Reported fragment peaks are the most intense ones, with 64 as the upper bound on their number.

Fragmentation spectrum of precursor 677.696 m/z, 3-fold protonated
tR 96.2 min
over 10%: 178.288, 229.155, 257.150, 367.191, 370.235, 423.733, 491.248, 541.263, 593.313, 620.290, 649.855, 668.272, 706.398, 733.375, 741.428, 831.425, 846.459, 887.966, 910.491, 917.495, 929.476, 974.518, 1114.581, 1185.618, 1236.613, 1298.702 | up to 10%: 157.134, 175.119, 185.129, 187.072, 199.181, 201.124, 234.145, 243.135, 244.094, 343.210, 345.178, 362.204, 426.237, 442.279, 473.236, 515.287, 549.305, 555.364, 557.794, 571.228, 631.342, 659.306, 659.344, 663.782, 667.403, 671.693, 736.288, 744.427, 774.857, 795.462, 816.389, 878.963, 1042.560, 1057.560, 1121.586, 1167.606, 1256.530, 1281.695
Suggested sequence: LE(me)LPSLQDFGALLEEQSK - very likely
Monoisotopic mass: 2030.0572 Da
Matched intensity: 73%
Bond coverage: 13 of 17
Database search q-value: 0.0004
Protein: Pyruvate dehydrogenase E1 component (aceE, P0AFG9)
Measured neutral mass: 2030.066 Da
Residues the ladder does not order: L1-E2, P4-L6, S17-K18
Peak assignments: [(157.134, "internal-AL-CO"), (185.129, "internal-AL"), (201.124, "internal-SL"), (229.155, "a2+"), (234.145, "y2+"), (243.135, "internal-LE"), (244.094, "internal-QD"), (257.150, "b2+"), (345.178, "y3-NH3+"), (362.204, "y3+"), (367.191, "y6++"), (370.235, "b3+"), (423.733, "y7++"), (426.237, "internal-PSLQ"), (473.236, "y4-H2O+"), (491.248, "y4+"), (541.263, "internal-PSLQD"), (620.290, "y5+"), (667.403, "b6+"), (671.693, "p-H2O+++"), (733.375, "y6+"), (795.462, "b7+"), (831.425, "y15++"), (846.459, "y7+"), (878.963, "y16-H2O++"), (887.966, "y16++"), (910.491, "b8+"), (917.495, "y8+"), (974.518, "y9+"), (1057.560, "b9+"), (1114.581, "b10+"), (1121.586, "y10+"), (1167.606, "b11-H2O+"), (1185.618, "b11+"), (1236.613, "y11+"), (1298.702, "b12+")]

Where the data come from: Sample origin: Escherichia coli. Sample details: fraction: peptide SEC fraction 7. Digestion protease: trypsin. Note that the data were acquired on Orbitrap Fusion Lumos with HCD fragmentation.